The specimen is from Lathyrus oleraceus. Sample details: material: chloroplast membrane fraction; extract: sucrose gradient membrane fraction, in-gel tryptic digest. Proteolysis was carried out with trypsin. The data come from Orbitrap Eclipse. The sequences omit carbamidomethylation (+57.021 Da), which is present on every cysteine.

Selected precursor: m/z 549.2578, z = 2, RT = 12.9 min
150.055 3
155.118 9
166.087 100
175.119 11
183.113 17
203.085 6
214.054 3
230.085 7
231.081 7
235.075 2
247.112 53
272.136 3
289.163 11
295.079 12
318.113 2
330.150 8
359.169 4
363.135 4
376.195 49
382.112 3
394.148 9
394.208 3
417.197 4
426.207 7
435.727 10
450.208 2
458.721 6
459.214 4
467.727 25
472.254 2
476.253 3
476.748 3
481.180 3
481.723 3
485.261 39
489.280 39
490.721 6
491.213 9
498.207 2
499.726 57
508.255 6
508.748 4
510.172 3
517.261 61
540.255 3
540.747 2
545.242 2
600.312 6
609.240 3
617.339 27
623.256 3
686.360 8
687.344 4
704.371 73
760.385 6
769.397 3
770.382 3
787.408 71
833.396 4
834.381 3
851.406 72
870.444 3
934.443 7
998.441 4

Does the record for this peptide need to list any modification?
Yes, specifically oxidation on M2 and oxidation on M3.

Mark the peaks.
175.119 -> y1, 289.163 -> y2, 376.195 -> y3, 489.280 -> y4, 617.339 -> y5, 704.371 -> y6, 851.406 -> y7, 426.207 -> y7²⁺, 998.441 -> y8, 499.726 -> y8²⁺, 247.112 -> b2, 394.148 -> b3, 481.180 -> b4, 609.240 -> b5, 272.136 -> y2-NH3, 359.169 -> y3-NH3, 472.254 -> y4-NH3, 600.312 -> y5-NH3, 686.360 -> y6-H2O, 687.344 -> y6-NH3, 787.408 -> y7-CH4SO, 833.396 -> y7-H2O, 834.381 -> y7-NH3, 394.208 -> y7-CH4SO²⁺, 417.197 -> y7-H2O²⁺, 934.443 -> y8-CH4SO, 467.727 -> y8-CH4SO²⁺, 490.721 -> y8-H2O²⁺, 491.213 -> y8-NH3²⁺, 183.113 -> b2-CH4SO, 330.150 -> b3-CH4SO, 545.242 -> b5-CH4SO, 517.261 -> p-CH4SO²⁺, 540.255 -> p-H2O²⁺, 540.747 -> p-NH3²⁺, 235.075 -> internal M[+15.9949]S, 295.079 -> internal M[+15.9949]M[+15.9949], 363.135 -> internal M[+15.9949]SQ, 382.112 -> internal M[+15.9949]M[+15.9949]S, 510.172 -> internal M[+15.9949]M[+15.9949]SQ

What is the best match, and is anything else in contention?
VM[+15.9949]M[+15.9949]SQLSNR
How sure: secure, 99%

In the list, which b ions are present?
b2, b3, b4 and b5.

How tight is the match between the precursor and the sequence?
The error is +0.5 ppm relative to the theoretical m/z of 549.2575.

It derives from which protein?
Uncharacterized protein (KIW84_030279, A0A9D5AZ73, Pisum sativum), residues 173 to 181.